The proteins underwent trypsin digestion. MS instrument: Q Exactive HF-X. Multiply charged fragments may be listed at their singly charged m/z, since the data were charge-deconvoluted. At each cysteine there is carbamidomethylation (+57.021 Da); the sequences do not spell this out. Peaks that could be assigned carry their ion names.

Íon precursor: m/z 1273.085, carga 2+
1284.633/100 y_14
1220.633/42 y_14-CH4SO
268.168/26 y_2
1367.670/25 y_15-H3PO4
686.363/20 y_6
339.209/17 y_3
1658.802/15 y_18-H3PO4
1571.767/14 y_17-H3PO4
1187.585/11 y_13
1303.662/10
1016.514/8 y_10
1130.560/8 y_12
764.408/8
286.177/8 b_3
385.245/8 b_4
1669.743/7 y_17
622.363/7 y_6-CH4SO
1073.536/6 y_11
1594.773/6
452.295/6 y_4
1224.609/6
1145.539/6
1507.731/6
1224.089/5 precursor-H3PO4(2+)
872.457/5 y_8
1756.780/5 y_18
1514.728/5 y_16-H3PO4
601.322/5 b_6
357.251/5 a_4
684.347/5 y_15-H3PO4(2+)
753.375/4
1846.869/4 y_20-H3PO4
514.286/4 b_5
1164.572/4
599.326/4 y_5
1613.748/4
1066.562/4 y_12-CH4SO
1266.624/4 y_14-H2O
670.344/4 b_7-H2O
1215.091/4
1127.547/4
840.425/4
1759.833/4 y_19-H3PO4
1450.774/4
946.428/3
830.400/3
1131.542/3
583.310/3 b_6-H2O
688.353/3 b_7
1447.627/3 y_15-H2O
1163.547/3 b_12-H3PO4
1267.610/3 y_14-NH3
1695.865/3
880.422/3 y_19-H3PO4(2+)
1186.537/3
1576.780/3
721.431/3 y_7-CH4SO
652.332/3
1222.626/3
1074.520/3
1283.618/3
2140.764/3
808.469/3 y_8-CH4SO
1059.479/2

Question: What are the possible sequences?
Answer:
* ATLVESSTSGFT(ph)PGGGGSSVSM(ox)IASR(+6), almost certain, 99%

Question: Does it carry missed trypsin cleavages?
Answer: It has none.

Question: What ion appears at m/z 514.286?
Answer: The peak at m/z 514.286 is b_5: the first 5 residues (ATLVE), charge 1+.

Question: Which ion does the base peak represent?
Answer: m/z 1284.633 = y_14; the last 14 residues (PGGGGSSVSMIASR), charge 1+.